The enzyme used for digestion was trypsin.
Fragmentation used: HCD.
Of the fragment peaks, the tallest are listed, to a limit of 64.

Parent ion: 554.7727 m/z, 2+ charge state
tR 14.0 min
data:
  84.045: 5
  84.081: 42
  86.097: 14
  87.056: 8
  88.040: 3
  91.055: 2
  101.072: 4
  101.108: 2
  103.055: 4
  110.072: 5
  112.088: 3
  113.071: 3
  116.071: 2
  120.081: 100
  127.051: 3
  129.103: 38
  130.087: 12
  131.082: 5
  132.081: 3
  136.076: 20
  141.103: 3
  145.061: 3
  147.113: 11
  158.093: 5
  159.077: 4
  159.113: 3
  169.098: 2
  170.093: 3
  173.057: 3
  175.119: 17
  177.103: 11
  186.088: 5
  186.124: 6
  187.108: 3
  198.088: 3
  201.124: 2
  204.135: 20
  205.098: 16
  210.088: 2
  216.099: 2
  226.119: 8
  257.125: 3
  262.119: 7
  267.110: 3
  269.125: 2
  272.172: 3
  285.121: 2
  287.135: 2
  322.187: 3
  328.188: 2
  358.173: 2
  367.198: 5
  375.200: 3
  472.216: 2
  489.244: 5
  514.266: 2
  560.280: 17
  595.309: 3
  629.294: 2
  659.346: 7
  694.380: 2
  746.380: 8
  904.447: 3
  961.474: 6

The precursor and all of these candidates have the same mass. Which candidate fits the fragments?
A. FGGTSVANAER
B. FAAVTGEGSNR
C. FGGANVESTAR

A, peptide FGGTSVANAER.

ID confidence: 99%
Peaks accounted for:
  84.045 Imm-E-H2O
  87.056 Imm-N
  112.088 Imm-R-NH3
  120.081 Imm-F
  131.082 GT-CO internal
  158.093 y1-NH3+
  159.077 GT internal
  159.113 SV-CO internal
  169.098 SV-H2O internal
  175.119 y1+
  177.103 a2+
  186.088 AN internal
  187.108 SV internal
  198.088 GGT-H2O internal
  205.098 b2+
  216.099 GGT internal
  257.125 ANA internal
  262.119 b3+
  287.135 y2-NH3+
  358.173 y3-NH3+
  375.200 y3+
  472.216 y4-NH3+
  489.244 y4+
  560.280 y5+
  659.346 y6+
  746.380 y7+
  904.447 y9+
  961.474 y10+
Likely co-fragmented peptide: DGNKVDLYGK, charge 2, m/z 554.78; its peaks: y1+ 147.113, b2+ 173.057, y2+ 204.135, y3+ 367.198, b5+ 514.266, y5+ 595.309, b6+ 629.294, y6+ 694.380